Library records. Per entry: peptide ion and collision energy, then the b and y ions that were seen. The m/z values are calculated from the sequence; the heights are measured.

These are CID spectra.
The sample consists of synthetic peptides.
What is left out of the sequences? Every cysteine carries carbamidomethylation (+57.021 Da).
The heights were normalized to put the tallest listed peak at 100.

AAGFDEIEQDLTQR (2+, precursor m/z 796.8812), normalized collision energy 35
303.18 9 y2
347.17 3 b4
404.23 38 y3
445.22 1 y7²⁺
462.20 9 b5
501.76 1 y8²⁺
517.31 19 y4
566.29 1 y9²⁺
591.24 8 b6
623.80 1 y10²⁺
632.34 36 y5
697.33 4 y11²⁺
704.33 24 b7
725.84 13 y12²⁺
760.39 48 y6
761.36 17 y13²⁺
833.37 13 b8
889.44 100 y7
961.43 13 b9
1002.52 39 y8
1076.45 13 b10
1131.56 23 y9
1189.54 21 b11
1246.59 28 y10
1290.58 6 b12
1393.66 1 y11
1418.64 5 b13
1450.68 1 y12
1521.72 1 y13

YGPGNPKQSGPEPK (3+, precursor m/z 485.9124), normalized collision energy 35
147.11 1 y1
187.11 1 y3²⁺
221.09 16 b2
235.63 1 y4²⁺
244.17 11 y2
264.14 1 y5²⁺
307.66 1 y6²⁺
318.14 1 b3
357.68 1 b7²⁺
371.69 1 y7²⁺
373.21 1 y3
375.17 1 b4
421.71 2 b8²⁺
435.74 1 y8²⁺
465.23 2 b9²⁺
470.26 2 y4
484.26 1 y9²⁺
489.21 1 b5
493.74 1 b10²⁺
527.28 3 y5
541.29 3 y10²⁺
542.26 1 b11²⁺
569.80 11 y11²⁺
586.26 1 b6
606.79 16 b12²⁺
614.31 7 y6
618.32 100 y12²⁺
646.83 85 y13²⁺
655.31 1 b13²⁺
714.36 3 b7
742.37 5 y7
842.42 1 b8
870.47 1 y8
929.45 1 b9
967.52 1 y9
986.47 1 b10
1138.59 1 y11

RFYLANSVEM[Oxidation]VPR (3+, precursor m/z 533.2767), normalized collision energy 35
175.12 2 y1
186.12 1 y3²⁺
234.12 1 b3²⁺
259.64 1 y4²⁺
272.17 20 y2
290.67 1 b4²⁺
304.18 1 b2
324.16 9 y5²⁺
326.18 4 b5²⁺
371.24 8 y3
373.70 9 y6²⁺
383.21 2 b6²⁺
426.72 28 b7²⁺
474.23 15 y8²⁺
476.26 15 b8²⁺
509.75 2 y9²⁺
518.28 18 y4
540.78 3 b9²⁺
566.29 1 y10²⁺
580.32 9 b4
614.29 13 b10²⁺
647.32 100 y5
651.36 16 b5
663.83 15 b11²⁺
712.36 2 b12²⁺
721.36 2 y12²⁺
746.39 14 y6
765.40 13 b6
833.42 4 y7
852.44 12 b7
947.46 1 y8
951.50 6 b8
1018.50 1 y9
1080.55 1 b9
1131.58 1 y10
1227.58 1 b10

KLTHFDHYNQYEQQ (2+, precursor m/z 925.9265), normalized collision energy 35
275.14 2 y2
343.23 1 b3
404.18 3 y3
440.23 3 b7²⁺
480.29 4 b4
555.24 1 y8²⁺
567.24 4 y4
578.78 4 b9²⁺
627.36 6 b5
642.81 8 b10²⁺
686.28 1 y10²⁺
695.30 4 y5
724.34 15 b11²⁺
742.39 30 b6
754.81 3 y11²⁺
788.86 26 b12²⁺
805.34 7 y12²⁺
809.34 8 y6
852.89 100 b13²⁺
861.88 33 y13²⁺
879.45 16 b7